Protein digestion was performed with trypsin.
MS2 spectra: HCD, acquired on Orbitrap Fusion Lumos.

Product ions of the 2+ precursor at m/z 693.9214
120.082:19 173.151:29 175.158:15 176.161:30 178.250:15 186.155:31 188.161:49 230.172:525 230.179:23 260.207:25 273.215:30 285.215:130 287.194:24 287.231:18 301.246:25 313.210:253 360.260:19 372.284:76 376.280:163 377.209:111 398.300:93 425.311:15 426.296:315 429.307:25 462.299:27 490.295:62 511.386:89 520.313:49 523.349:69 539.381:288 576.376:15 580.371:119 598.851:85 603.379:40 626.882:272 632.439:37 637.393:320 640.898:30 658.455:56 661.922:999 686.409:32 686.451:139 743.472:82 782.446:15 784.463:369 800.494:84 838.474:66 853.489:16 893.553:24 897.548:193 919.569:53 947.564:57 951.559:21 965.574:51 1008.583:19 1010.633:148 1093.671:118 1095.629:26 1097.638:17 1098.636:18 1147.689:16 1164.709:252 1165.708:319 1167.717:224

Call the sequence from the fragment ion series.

Given a precursor m/z of 693.9214 and a charge of 2+, the neutral mass equals 1385.828 Da.

Here is the y series, read from the C-terminus and starting from water plus a proton (19.018):
y1 376.280: +357.262 = K(+229.16)
y2 523.349: +147.069 = F
y3 580.371: +57.022 = G
y4 637.393: +57.022 = G
y5 784.463: +147.070 = F
y6 897.548: +113.085 = L/I
y7 1010.633: +113.085 = L/I
End of the y ladder to MH+: 376.20 = M(+15.99) with the terminal +229.16

b series, N-terminal end first, starting from the mass of a proton (1.007):
b1 377.209: +376.202 = M(+15.99) with the terminal +229.16
b2 490.295: +113.086 = L/I
b3 603.379: +113.084 = L/I

Peptide matched to the spectrum: [+229.1629]-M[+15.9949]LLFGGFK[+229.1629], computed mass 1385.815 Da. These steps cannot tell L from I.

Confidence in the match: very strong
Matched peaks: [(120.08, "immonium F"), (230.17, "whole tag"), (376.28, "y1"), (377.21, "b1"), (426.30, "b2-CH4SO"), (462.30, "a2"), (490.30, "b2"), (523.35, "y2"), (539.38, "b3-CH4SO"), (580.37, "y3"), (603.38, "b3"), (637.39, "y4"), (661.92, "precursor-CH4SO²⁺"), (686.45, "b4-CH4SO"), (743.47, "b5-CH4SO"), (784.46, "y5"), (800.49, "b6-CH4SO"), (897.55, "y6"), (947.56, "b7-CH4SO"), (1010.63, "y7")]